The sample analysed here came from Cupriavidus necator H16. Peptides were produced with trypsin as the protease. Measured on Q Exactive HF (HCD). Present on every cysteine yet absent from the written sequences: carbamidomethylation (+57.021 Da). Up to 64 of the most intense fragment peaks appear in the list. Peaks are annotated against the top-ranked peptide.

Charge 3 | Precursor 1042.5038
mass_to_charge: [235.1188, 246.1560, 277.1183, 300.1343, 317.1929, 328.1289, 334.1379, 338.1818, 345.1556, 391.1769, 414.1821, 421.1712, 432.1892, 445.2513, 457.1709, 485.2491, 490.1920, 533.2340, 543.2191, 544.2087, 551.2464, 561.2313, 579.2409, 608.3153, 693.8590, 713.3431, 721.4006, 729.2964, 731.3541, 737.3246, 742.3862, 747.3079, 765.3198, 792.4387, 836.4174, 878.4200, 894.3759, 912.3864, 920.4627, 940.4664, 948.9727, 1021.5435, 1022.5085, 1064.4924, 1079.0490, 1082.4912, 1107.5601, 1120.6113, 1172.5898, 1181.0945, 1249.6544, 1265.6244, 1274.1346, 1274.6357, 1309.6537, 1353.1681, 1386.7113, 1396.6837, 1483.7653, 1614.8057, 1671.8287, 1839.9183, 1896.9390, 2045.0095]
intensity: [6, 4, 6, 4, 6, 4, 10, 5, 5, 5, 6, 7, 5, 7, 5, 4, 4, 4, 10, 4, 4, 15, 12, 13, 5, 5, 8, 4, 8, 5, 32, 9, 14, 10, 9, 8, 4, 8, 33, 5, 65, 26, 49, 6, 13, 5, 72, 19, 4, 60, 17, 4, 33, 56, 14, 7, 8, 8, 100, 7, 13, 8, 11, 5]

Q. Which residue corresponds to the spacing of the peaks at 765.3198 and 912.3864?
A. The match is phenylalanine (F): gap 147.0666, residue mass 147.0684.

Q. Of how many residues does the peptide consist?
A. The peptide is 29 residues long.

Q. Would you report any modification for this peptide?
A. No, none.

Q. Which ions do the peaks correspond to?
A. {"y2 +AR": 246.1560, "y3 +A": 317.1929, "y4 +Q": 445.2513, "y5 +Y": 608.3153, "y6 +L": 721.4006, "y7 +A": 792.4387, "y9 +TQ": 1021.5435, "y10 +V": 1120.6113, "y11 +E": 1249.6544, "y12 +H": 1386.7113, "y12^2": 693.8590, "y13 +P": 1483.7653, "y13^2": 742.3862, "y14 +M": 1614.8057, "y15 +G": 1671.8287, "y15^2": 836.4174, "y17 +PA": 1839.9183, "y17^2": 920.4627, "y18 +G": 1896.9390, "y18^2": 948.9727, "y19^2 +F": 1022.5085, "y20^2 +L": 1079.0490, "y21^2 +G": 1107.5601, "y22^2 +F": 1181.0945, "y23^2 +W": 1274.1346, "y24^2 +A": 1309.6537, "y25^2 +S": 1353.1681, "y26^2 +S": 1396.6837, "b3 +GFE": 334.1379, "b4 +S": 421.1712, "b6 +SA": 579.2409, "b7 +W": 765.3198, "b8 +F": 912.3864, "b10 +GL": 1082.4912, "y18-NH3^2": 940.4664, "y22-NH3^2": 1172.5898, "y23-NH3^2": 1265.6244, "b5-H2O": 490.1920, "b6-H2O": 561.2313, "b7-H2O": 747.3079, "b8-H2O": 894.3759, "b10-H2O": 1064.4924, "a6": 551.2464, "a7": 737.3246, "int PH": 235.1188, "int FE": 277.1183, "int SAW": 345.1556, "int WFG": 391.1769, "int SSAW": 432.1892, "y23^2 13C": 1274.6357}

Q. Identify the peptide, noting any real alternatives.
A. GFESSAWFGLFGPAGMPHEVTQALYQAAR (confidence 99%)